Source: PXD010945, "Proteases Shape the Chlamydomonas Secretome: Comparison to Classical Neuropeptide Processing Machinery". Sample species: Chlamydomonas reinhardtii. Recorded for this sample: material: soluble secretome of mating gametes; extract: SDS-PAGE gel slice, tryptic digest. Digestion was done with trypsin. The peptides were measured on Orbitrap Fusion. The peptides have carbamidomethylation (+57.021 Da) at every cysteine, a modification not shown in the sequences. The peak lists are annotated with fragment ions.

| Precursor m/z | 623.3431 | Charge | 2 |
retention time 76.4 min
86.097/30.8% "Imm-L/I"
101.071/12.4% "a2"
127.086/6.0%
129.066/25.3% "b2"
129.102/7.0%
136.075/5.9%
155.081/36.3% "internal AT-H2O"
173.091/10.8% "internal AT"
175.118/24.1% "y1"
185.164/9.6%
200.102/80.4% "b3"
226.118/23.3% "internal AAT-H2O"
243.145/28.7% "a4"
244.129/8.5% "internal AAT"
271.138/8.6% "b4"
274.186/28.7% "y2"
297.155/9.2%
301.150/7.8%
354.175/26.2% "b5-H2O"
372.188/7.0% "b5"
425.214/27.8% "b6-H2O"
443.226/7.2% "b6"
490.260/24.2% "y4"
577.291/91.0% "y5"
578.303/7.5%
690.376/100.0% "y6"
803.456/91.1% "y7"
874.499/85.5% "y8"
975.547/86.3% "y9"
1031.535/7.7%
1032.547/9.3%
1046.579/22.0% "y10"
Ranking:
  GAAATALLSSEVR, 99%
Chemical formula: C52H92N16O19
Precursor mass error: -0.7 ppm
Intensity explained: 93%
Bonds covered: 10 of 12
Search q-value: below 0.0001
Measured neutral mass: 1244.672 Da